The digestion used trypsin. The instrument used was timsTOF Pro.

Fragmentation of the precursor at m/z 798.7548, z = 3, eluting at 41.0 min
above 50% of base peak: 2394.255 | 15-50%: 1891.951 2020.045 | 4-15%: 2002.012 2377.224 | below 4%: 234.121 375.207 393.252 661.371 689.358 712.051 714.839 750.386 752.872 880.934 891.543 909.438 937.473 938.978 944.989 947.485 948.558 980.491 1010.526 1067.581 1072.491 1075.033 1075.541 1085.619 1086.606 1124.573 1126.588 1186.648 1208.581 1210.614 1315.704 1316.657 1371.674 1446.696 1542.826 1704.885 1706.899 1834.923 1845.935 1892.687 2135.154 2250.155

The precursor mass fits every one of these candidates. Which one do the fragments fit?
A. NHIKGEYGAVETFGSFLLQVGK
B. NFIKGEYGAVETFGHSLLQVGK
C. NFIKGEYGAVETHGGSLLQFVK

C, that is, NFIKGEYGAVETHGGSLLQFVK. b and y ions with a match: 4 for A, 14 for B and 22 for C.

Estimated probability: 0.99
Explained peaks: 2394.255 is parent, 2020.045 is y19, 1891.951 is y18, 2002.012 is b19, 948.558 is y9, 375.207 is b3, 937.473 is b18(2+), 1075.541 is b20(2+) 13C, 1067.581 is y10-H2O, 1315.704 is y12, 1208.581 is b11, 689.358 is b6, 1446.696 is b13, 1186.648 is y11, 1542.826 is y15, 880.934 is b17(2+), 980.491 is b9, 1010.526 is y19(2+), 1834.923 is y17, 891.543 is y8, 1124.573 is b21(2+), 909.438 is b8, 1075.033 is b20(2+), 1085.619 is y10, 234.121 is a2, 714.839 is b13-H2O(2+), 393.252 is y3